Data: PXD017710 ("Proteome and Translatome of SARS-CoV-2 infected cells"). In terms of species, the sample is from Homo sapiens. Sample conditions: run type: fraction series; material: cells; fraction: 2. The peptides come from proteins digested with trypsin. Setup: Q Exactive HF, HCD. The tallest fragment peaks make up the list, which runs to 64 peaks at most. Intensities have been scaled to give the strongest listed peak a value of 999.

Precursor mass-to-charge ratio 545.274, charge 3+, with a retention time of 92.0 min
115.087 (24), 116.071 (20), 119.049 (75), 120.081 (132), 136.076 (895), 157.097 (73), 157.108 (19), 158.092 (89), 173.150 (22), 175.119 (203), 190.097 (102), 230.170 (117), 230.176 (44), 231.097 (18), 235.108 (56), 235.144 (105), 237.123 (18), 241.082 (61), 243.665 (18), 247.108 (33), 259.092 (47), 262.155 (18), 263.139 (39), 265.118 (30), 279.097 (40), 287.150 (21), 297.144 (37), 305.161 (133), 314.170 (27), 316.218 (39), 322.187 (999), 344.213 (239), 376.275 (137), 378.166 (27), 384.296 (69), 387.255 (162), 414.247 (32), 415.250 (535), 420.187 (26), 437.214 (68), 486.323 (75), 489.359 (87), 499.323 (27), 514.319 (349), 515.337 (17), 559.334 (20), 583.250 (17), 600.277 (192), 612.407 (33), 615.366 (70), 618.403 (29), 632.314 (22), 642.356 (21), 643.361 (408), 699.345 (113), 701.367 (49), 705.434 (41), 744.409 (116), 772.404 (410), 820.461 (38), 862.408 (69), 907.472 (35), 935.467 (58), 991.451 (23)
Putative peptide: [TMT6plex]-NAVEEYVYDFR
Conf.: 0.99
Chemical formula: C72[13C]4H109N16[15N]O23
Explained intensity: 83%
Backbone bonds with an ion: 10 of 10
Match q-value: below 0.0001
From protein: Heat shock 70 kDa protein 4L (HSPA4L, O95757)
Residues: 622-632
Protein's organism: Homo sapiens
Neutral mass: 1632.800 Da
Ions assigned:
- y1 +R, 175.12
- y2 +F, 322.19
- y3 +D, 437.21
- y4 +Y, 600.28
- y5 +V, 699.35
- y6 +Y, 862.41
- y7 +E, 991.45
- b1 +[TMT6plex]-N, 344.21
- b2 +A, 415.25
- b3 +V, 514.32
- b4 +E, 643.36
- b5 +E, 772.40
- b6 +Y, 935.47
- y1-H2O, 157.11
- y1-NH3, 158.09
- y2-NH3, 305.16
- y3-NH3, 420.19
- y4-NH3, 583.25
- a1, 316.22
- a2, 387.26
- a3, 486.32
- a4, 615.37
- a5, 744.41
- a6, 907.47
- int(EE-CO), 231.10
- int(YV-CO), 235.14
- int(EE-H2O), 241.08
- int(EE), 259.09
- int(YV), 263.14
- int(YD), 279.10
- int(VYD), 378.17
- F immonium, 120.08
- Y immonium, 136.08
- whole tag, 230.17